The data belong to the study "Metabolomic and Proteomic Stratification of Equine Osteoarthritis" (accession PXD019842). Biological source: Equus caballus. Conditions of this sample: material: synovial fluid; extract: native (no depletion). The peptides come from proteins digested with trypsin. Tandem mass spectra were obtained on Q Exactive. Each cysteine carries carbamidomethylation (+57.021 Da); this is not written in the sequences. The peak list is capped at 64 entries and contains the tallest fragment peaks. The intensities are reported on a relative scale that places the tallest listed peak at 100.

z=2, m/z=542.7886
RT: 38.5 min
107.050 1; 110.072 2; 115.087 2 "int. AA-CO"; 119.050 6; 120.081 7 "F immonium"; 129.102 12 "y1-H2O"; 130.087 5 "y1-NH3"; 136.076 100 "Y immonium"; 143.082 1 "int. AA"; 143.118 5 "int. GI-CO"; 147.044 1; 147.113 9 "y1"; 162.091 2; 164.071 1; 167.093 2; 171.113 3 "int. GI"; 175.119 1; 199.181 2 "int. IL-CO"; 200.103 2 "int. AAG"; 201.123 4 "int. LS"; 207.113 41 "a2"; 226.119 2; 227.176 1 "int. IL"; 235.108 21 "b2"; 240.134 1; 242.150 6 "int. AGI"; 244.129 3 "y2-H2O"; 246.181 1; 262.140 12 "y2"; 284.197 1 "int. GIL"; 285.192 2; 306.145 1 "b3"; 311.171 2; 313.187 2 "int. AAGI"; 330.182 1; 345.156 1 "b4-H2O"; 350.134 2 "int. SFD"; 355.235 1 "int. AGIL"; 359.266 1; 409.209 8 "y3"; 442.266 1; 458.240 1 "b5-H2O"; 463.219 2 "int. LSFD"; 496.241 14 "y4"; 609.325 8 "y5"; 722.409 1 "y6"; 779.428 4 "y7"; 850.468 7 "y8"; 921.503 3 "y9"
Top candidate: YAAGILSFDK (0.99)
Error: +2.4 ppm; Matched intensity: 91%; Bonds covered: 9 of 9; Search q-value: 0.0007; Protein match: Haptoglobin (LOC100067869, F6XWM5); Protein positions: 330-339; Peptide ends: one end was not made by the enzyme; Stretches of unproven order: none